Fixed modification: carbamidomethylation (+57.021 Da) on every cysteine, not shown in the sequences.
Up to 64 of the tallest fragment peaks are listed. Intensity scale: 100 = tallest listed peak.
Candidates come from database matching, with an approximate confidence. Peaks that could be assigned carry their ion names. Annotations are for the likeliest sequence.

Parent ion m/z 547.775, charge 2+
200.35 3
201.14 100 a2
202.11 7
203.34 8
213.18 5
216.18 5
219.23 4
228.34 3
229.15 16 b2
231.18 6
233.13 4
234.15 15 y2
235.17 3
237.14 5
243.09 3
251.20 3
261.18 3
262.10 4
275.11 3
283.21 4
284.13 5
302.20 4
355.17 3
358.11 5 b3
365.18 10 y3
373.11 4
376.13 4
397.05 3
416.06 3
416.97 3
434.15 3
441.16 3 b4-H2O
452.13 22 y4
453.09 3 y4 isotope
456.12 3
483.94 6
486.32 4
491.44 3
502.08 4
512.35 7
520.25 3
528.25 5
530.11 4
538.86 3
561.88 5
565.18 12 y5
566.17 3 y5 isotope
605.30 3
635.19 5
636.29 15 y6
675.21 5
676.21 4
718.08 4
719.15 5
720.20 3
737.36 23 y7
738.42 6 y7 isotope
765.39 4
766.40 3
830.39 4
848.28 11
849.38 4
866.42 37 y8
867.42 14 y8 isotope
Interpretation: DIETALSMSK
Confidence: almost certain, 99%
Elemental formula: C45H79N11O18S; Calculated monoisotopic mass: 1093.5325 Da; Share of listed intensity explained: 58%; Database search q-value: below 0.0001; Protein: Zinc-dependent sulfurtransferase SufU (sufU, O32163); Observed mass: 1093.535 Da

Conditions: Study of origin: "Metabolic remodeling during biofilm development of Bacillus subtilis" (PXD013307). The sample originates from Bacillus subtilis subsp. subtilis NCIB 3610 = ATCC 6051 = DSM 10. Cell pellets lysed in 6 M guanidine HCl with heating, methanol precipitation, reduction/alkylation (TCEP/CAA) in urea, overnight trypsin digestion, Strata-X desalting; peptides analysed by nanoLC-MS/MS on Orbitrap instruments. Experimental condition: strain: NCIB 3610; material: pellicle biofilm cells; time: 28 h. The proteins had been digested by trypsin. How were the ions fragmented? By HCD. Fragment m/z values are accurate only to about 0.5.